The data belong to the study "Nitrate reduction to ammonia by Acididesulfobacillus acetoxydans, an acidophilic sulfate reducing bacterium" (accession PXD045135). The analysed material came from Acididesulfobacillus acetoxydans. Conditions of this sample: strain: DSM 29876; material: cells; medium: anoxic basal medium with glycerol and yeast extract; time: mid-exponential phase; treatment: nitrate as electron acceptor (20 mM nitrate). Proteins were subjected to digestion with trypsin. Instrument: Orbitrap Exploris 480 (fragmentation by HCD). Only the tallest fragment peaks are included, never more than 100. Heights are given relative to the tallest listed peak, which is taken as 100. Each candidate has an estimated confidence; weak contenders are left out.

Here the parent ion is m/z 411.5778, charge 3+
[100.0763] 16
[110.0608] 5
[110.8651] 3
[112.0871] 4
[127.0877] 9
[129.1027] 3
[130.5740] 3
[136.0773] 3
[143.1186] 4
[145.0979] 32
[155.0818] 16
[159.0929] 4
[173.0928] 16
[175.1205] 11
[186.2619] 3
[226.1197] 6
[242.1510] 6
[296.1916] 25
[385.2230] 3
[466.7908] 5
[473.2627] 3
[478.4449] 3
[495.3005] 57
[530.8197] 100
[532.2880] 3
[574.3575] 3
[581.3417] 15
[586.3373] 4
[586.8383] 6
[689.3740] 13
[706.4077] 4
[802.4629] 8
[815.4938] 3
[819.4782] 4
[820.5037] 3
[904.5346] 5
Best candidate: ATAGIIDFIRR (0.99)
Theoretical neutral mass: 1231.7037 Da; Backbone bonds with an ion: 7 of 10; From protein: Methyl-accepting chemotaxis protein (MCP) signalling domain (DEACI_0168, A0A8S0Y064); Position in protein: 172-182; Organism: Acididesulfobacillus acetoxydans; Precursor neutral mass: 1231.712 Da; Order not shown by the fragments: F8-R10
Fragment annotation: y9(2+) (530.8197), y8(2+) (495.3005), a2 (145.0979), y4(2+) (296.1916), b2 (173.0928), b2-H2O (155.0818), y10(2+) (581.3417), y5-NH3 (689.3740), y1 (175.1205), y6-NH3 (802.4629), AGI internal (242.1510), b3-H2O (226.1197), y7(2+) (466.7908), immonium R-NH3 (112.0871), y5 (706.4077), DFIR internal (532.2880)